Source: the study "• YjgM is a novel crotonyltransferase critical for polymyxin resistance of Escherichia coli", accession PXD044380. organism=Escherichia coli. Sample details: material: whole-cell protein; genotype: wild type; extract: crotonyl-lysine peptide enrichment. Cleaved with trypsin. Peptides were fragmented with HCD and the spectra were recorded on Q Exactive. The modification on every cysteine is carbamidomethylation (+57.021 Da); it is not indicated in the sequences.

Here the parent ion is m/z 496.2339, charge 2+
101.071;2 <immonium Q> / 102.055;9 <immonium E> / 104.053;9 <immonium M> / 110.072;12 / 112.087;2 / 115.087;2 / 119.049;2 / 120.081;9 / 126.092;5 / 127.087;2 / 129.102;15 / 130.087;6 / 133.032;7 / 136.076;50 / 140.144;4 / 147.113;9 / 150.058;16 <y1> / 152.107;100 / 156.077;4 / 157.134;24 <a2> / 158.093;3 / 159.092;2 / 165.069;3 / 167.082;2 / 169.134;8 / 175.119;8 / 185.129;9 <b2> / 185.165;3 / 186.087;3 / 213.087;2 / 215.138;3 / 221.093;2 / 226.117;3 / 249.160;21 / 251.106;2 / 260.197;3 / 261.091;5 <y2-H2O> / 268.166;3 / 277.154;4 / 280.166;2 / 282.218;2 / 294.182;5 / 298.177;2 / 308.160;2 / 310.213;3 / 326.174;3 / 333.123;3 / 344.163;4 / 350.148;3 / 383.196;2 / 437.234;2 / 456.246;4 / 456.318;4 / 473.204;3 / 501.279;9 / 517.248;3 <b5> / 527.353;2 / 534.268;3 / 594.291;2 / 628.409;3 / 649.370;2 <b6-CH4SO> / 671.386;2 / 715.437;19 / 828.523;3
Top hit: ALGQM[+15.9949]K[+68.0262]EM
Posterior probability: 0.40
Close rivals: none